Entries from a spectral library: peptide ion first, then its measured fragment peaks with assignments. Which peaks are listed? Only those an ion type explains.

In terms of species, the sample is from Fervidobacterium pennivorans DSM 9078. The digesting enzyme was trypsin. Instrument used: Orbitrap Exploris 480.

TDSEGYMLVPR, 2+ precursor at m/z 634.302
136.076:14 Y immonium
175.120:21 y1+
189.087:41 a2+
199.071:8 b2-H2O+
217.082:74 b2+
245.130:6 int ML
255.145:16 y2-NH3+
272.171:64 y2+
274.103:11 int SEG
286.103:16 b3-H2O+
304.113:13 b3+
352.133:6 int GYM
371.240:26 y3+
415.145:6 b4-H2O+
484.324:30 y4+
615.364:50 y5+
778.428:27 y6+
835.449:100 y7+
946.481:5 y8-H2O+
964.491:28 y8+
1051.523:62 y9+
1166.547:9 y10+
Confidence: 99%

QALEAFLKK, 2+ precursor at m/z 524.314
120.081:100 F immonium
129.102:78 y1-H2O+
130.086:20 y1-NH3+
147.113:34 y1+
172.108:18 a2+
182.093:14 b2-H2O+
200.103:19 b2+
275.208:20 y2+
515.307:27 precursor-H2O++
515.806:29 precursor-NH3++
535.361:12 y4+
606.397:23 y5+
642.323:18 b6-H2O+
735.437:27 y6+
848.529:22 y7+
Confidence: 99%

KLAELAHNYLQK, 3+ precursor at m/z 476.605
129.102:100 y1-H2O+
130.086:31 y1-NH3+
136.076:25 Y immonium
147.113:42 y1+
257.161:7 y2-H2O+
258.144:14 y2-NH3+
314.170:11 int LAE
401.713:6 y6++
430.736:8 b8-NH3++
439.247:14 b8++
520.779:9 b9++
593.810:14 y10++
650.353:6 y11++
665.357:10 y5+
802.417:8 y6+
873.456:10 y7+
Confidence: 99%

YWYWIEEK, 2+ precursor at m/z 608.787
129.102:24 y1-H2O+
130.086:13 y1-NH3+
136.075:100 Y immonium
147.113:33 y1+
159.091:17 W immonium
276.156:9 y2+
322.155:37 a2+
350.149:39 b2+
387.186:16 y3-H2O+
405.199:9 y3+
518.279:11 y4+
704.358:15 y5+
867.423:36 y6+
Confidence: 99%